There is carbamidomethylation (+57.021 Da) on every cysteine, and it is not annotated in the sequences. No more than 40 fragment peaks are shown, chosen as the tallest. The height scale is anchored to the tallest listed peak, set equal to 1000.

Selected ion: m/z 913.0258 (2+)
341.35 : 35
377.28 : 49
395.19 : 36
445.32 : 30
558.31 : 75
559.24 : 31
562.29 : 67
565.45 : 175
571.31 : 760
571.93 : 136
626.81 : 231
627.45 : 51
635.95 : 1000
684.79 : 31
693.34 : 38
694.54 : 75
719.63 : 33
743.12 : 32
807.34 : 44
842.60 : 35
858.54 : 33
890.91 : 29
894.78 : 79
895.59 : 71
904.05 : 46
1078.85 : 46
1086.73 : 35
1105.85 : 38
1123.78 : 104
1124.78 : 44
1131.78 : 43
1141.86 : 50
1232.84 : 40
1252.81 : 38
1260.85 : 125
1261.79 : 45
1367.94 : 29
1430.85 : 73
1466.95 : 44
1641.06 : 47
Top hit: VIQVDEPALR[Label:13C(6)15N(4)]EGLPLR[Label:13C(6)15N(4)] [confident]
PTMs: a heavy SILAC label on R10 and a heavy SILAC label on R16 | Elemental formula: C68[13C]12H137N15[15N]8O24 | Calculated mass: 1824.0372 Da | Intensity explained: 76% | Bond coverage: 7 of 15 | Protein: 5-methyltetrahydropteroyltriglutamate--homocysteine methyltransferase (metE, A6QE38) | Species: Staphylococcus aureus | Measured neutral mass: 1824.037 Da | Order not shown by the fragments: V1-Q3, V4-D5, P7-R10, G12-L13, P14-L15
What each peak is: b3 at 341.35; y3-18 at 377.28; y5 at 565.45; y10^2+ at 571.31; y11-18^2+ at 626.81; y11^2+ at 635.95; y6 at 694.54; y13^2+ at 743.12; y7-18 at 842.60; p-18^2+ at 904.05; y10-18 at 1123.78; b10 at 1131.78; y10 at 1141.86; a11 at 1232.84; y11-18 at 1252.81; b11 at 1260.85; b11 isotope at 1261.79; y12-18 at 1367.94; b13 at 1430.85; y13-18 at 1466.95; b15 at 1641.06

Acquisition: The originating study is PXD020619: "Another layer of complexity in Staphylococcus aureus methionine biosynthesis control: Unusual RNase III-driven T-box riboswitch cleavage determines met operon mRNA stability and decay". The sample under study is from Staphylococcus aureus subsp. aureus str. Newman. Glass-bead lysis, TCEP reduction, iodoacetamide alkylation, tryptic in-solution digest, C18 ZipTip desalting; nanoLC (20 cm C18, 180 min acetonitrile gradient) on Orbitrap Elite/Velos Pro, full scan at 60,000 resolution, top-20 CID MS/MS in ion trap. Enzymatic digestion was performed using trypsin. MS2 resolution: low (0.5 m/z tolerance).